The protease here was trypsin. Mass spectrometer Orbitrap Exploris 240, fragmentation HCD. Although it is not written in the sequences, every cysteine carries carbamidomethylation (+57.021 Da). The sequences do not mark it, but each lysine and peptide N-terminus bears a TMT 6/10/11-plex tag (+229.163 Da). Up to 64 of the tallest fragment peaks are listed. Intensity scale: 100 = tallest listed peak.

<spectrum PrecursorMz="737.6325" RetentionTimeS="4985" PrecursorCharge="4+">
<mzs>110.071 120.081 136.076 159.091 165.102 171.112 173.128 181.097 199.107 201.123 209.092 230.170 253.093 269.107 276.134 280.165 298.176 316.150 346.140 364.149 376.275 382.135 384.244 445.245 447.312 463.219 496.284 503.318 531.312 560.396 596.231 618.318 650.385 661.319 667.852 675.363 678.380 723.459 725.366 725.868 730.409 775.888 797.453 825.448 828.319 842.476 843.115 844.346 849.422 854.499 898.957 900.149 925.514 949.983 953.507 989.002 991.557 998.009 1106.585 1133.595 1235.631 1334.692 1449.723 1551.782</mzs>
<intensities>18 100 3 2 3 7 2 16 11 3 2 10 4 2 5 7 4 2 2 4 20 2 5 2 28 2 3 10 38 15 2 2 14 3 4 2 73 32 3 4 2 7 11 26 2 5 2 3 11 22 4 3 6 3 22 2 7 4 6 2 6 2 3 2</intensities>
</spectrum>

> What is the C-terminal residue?
K, lysine.

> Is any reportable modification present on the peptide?
Modifications to report: none.

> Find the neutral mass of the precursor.
From (m/z − 1.00728) × 4 we get 2946.501 Da.

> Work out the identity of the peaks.
immonium H (110.071) | immonium F (120.081) | immonium Y (136.076) | internal PT-CO (171.112) | internal TV-CO (173.128) | internal PT-H2O (181.097) | internal PT (199.107) | internal TV (201.123) | whole tag (230.170) | internal DH (253.093) | internal HM (269.107) | internal FQ (276.134) | internal PTV-H2O (280.165) | internal PTV (298.176) | internal TDV (316.150) | internal FTD-H2O (346.140) | internal FTD (364.149) | y1 (376.275) | internal EDH (382.135) | b2 (384.244) | internal PTVF (445.245) | y2 (447.312) | internal VFTD (463.219) | y6(2+) (496.284) | a3 (503.318) | b3 (531.312) | y3 (560.396) | y8(2+) (618.318) | a4 (650.385) | internal PTVFTD (661.319) | y9(2+) (667.852) | b4 (678.380) | y4 (723.459) | y10(2+) (725.366) | y10(2+) isotope (725.868) | y11(2+) (775.888) | a5 (797.453) | b5 (825.448) | y12(2+) (849.422) | y5 (854.499) | y13(2+) (898.957) | a6 (925.514) | b6 (953.507) | y15-H2O(2+) (989.002) | y6 (991.557) | y15(2+) (998.009) | y7 (1106.585) | b8-H2O (1133.595) | y8 (1235.631) | y9 (1334.692) | y10 (1449.723)

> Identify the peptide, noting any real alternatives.
1) PGFFFQPTVFTDVEDHMYIAK (confidence 99%)

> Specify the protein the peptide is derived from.
Cytosolic 10-formyltetrahydrofolate dehydrogenase (Aldh1l1, Q8R0Y6), residues 782 to 802.

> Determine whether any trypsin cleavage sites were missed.
The peptide contains none.

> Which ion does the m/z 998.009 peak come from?
m/z 998.009 is labelled y15(2+), which refers to the last 15 residues (PTVFTDVEDHMYIAK), charge 2+.

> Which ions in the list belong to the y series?
y1, y2, y3, y4, y5, y6, y7, y8, y9, y10, y11, y12, y13 and y15.